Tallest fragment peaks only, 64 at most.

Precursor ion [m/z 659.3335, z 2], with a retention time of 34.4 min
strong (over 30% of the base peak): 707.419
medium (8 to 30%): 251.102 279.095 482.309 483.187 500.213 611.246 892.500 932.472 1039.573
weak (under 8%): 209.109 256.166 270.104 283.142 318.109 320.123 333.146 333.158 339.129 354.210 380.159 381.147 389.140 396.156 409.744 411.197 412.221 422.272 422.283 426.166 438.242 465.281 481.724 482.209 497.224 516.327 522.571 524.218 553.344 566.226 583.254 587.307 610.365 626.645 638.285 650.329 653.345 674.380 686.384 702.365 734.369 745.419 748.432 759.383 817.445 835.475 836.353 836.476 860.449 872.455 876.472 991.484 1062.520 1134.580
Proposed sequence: DYFGQPGAPPLR (prob. 99%)
Modifications: none; Molecular formula: C61H88N16O17; Error: +0.8 ppm; Cleavages seen: 7 of 11; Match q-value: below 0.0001; From protein: Undecaprenyl-phosphomannose:protein mannosyltransferase (CCNA_00209, A0A0H3C413); Location: 421-432; Observed mass: 1316.652 Da; Order not shown by the fragments: D1-Y2, P9-R12
What each peak is: y4+ (482.309); y5+ (553.344); y6+ (610.365); y7+ (707.419); y7++ (354.210); y8+ (835.475); y9+ (892.500); y10+ (1039.573); b2+ (279.095); b3+ (426.166); b4+ (483.187); b5+ (611.246); b8+ (836.353); y4-NH3+ (465.281); y9-NH3++ (438.242); a2+ (251.102); a5+ (583.254); precursor-H2O++ (650.329); internal GQP (283.142); internal FGQ (333.158)

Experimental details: The specimen is from Caulobacter vibrioides NA1000. Proteins were proteolysed with trypsin. Instrument used: timsTOF Pro.